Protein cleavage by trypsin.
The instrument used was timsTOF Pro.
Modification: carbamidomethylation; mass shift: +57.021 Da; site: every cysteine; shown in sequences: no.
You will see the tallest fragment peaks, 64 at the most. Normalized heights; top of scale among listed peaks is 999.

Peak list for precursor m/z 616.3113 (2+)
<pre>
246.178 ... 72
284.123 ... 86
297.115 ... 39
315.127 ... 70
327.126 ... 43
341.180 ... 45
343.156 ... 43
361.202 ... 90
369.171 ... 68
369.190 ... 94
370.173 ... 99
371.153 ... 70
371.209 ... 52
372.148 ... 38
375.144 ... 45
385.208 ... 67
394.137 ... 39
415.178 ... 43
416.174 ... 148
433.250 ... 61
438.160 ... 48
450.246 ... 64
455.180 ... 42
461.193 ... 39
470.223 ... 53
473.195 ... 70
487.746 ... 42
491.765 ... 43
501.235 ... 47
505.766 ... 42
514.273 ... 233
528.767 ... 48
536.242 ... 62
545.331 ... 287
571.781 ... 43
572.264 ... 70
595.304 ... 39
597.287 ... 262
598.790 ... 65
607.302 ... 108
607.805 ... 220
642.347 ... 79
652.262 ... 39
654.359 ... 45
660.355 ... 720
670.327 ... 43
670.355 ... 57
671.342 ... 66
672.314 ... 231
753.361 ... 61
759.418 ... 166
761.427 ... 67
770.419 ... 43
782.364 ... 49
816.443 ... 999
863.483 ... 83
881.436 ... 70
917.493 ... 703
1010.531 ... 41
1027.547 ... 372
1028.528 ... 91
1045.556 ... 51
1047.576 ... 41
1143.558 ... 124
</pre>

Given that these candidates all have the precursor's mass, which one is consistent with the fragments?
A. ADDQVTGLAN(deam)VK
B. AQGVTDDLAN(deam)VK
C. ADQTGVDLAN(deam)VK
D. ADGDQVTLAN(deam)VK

Option C. b and y ions matched to peaks: 4 for A, 5 for B, 12 for C and 4 for D.

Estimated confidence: 0.98
Annotation: [(816.443, "y8"), (660.355, "y6"), (917.493, "y9"), (1027.547, "y10-H2O"), (545.331, "y5"), (514.273, "y10-H2O(2+)"), (607.805, "precursor-NH3(2+)"), (759.418, "y7"), (416.174, "b4"), (1143.558, "y11-NH3"), (607.302, "precursor-H2O(2+)"), (1028.528, "y10-NH3"), (361.202, "y3"), (642.347, "y6-H2O"), (246.178, "y2"), (473.195, "b5"), (572.264, "b6"), (315.127, "b3"), (385.208, "int GVDL"), (450.246, "y9-H2O(2+)"), (371.209, "y7-H2O(2+)"), (1045.556, "y10"), (782.364, "b8-H2O"), (415.178, "int DLAN(deam)"), (571.781, "y11-H2O(2+)"), (455.180, "b5-H2O"), (297.115, "b3-H2O")]